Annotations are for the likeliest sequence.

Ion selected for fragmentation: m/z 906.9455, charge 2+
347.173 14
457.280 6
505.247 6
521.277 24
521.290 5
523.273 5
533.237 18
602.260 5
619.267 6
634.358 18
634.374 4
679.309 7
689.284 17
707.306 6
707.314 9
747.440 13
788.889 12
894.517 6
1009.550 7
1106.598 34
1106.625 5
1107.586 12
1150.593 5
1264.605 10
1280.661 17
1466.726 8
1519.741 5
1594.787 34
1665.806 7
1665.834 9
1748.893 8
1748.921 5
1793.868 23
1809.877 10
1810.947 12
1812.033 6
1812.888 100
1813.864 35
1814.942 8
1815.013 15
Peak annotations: 1812.888 prec; 1594.787 y14; 1106.598 y9; 521.277 y4; 533.237 b5; 634.358 y5; 689.284 b7-H2O; 1280.661 y11; 347.173 b3; 747.440 y6; 788.889 y14-H2O 2+; 1466.726 y13; 1009.550 y8; 679.309 a7; 1665.806 y15; 707.306 b7; 894.517 y7; 457.280 y4-CH4SO; 602.260 b6-H2O; 1519.741 b14
Likeliest peptide: FAQGESSPDFLINIM[+15.9949]K - very high
Bonds covered: 11 of 15
Source protein: DUF255 domain-containing protein (D1632_07470, A0A3M7L9K7)
Species: Chryseobacterium nematophagum
Measured neutral mass: 1811.876 Da
Residues the ladder does not order: G4-E5, N13-I14, M15-K16

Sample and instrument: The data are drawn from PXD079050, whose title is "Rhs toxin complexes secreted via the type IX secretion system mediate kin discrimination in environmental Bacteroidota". Organism(s): Chryseobacterium nematophagum. Experimental condition: material: culture supernatant (secreted proteins); time: overnight culture; extract: TCA precipitation. The digest was prepared with trypsin. Instrument: timsTOF HT.